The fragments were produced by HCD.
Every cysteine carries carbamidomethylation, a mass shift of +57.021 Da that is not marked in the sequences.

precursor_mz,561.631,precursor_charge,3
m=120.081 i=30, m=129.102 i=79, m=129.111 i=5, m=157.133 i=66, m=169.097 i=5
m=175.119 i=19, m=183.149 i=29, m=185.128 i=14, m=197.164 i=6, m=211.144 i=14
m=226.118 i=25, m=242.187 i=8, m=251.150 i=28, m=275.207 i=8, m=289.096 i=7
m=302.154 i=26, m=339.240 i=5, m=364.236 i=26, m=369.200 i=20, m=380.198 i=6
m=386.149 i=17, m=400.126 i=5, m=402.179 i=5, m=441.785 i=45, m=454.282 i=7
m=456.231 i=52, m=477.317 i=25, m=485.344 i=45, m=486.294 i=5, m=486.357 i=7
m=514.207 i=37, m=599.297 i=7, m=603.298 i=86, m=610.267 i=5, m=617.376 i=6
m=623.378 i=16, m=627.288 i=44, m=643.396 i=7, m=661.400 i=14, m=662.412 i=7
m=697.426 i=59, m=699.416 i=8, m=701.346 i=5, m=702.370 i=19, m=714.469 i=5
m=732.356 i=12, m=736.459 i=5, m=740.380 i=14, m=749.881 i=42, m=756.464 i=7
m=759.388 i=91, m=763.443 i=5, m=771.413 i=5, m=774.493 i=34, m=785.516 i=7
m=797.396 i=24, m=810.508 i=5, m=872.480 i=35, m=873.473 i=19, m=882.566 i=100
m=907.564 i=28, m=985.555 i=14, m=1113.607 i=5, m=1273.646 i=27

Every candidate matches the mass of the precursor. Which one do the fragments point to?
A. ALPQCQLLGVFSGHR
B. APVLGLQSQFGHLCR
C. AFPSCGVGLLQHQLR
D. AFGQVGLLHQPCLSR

Answer: A
Matched ions (b and y): 14 for A, 2 for B, 3 for C and 1 for D.

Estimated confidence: secure, 99%
Matched peaks:
y7	759.388
y5	603.298
a2	157.133
y4	456.231
int PQCQL	627.288
y13^2	749.881
int PQCQ	514.207
y8	872.480
imm. F	120.081
y11	1273.646
y5^2	302.154
y3	369.200
y1	175.119
y6	702.370
int PQC	386.149
int PQCQLL	740.380
y9	985.555
b2	185.128
y7^2	380.198
y10	1113.607
int CQL	402.179
Another precursor seems to contribute: LHLIPSLPLPDPIKK/3 at m/z 561.02, with b2 251.150, y2 275.207, b3 364.236, b4 477.317, y4 485.344, b6 661.400, y6 697.426, y7 810.508, y8 907.564